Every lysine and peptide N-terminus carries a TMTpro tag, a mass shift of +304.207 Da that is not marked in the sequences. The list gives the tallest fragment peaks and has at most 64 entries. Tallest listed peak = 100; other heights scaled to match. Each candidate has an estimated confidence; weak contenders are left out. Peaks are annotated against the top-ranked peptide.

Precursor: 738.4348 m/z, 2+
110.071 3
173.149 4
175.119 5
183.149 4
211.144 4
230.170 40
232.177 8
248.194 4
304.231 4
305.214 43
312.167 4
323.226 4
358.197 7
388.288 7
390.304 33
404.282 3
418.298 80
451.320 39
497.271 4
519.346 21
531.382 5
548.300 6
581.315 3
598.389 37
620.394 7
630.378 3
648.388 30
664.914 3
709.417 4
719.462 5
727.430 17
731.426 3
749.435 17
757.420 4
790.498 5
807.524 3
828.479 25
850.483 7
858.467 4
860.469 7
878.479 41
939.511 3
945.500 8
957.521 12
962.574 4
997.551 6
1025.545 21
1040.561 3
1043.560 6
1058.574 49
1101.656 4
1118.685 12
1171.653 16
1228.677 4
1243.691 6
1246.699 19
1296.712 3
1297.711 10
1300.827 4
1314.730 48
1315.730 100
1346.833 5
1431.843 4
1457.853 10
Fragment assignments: 305.214 (tag ion) | 390.304 (a1) | 418.298 (b1) | 451.320 (y1) | 519.346 (b2) | 598.389 (y2) | 620.394 (a3) | 630.378 (b3-18) | 648.388 (b3) | 709.417 (y3-18) | 727.430 (y3) | 731.426 (b4-18) | 749.435 (b4) | 828.479 (y4) | 850.483 (a5) | 860.469 (b5-18) | 878.479 (b5) | 939.511 (y5-18) | 957.521 (y5) | 997.551 (a6) | 1025.545 (b6) | 1040.561 (y6-18) | 1058.574 (y6)
Plausible peptides:
1) LTETEFK | 0.99
PTMs: only the fixed ones
Molecular formula: C55[13C]14H112N10[15N]4O20
Theoretical neutral mass: 1474.8528 Da
Precursor error: +1.5 ppm
Matched intensity: 56%
Bonds covered: 6 of 6
Source protein: Melanoma inhibitory activity protein 2 (Mia2, Q91ZV0)
Organism: Mus musculus
Measured neutral mass: 1474.855 Da

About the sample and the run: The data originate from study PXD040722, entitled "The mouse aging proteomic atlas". Derived from Mus musculus. Conditions of this sample: strain: C57BL/6J; genotype: wild type; mixed in run: ages 6, 15, 24 and 30 months. The sample was digested using trypsin. Source instrument: Orbitrap Fusion Lumos.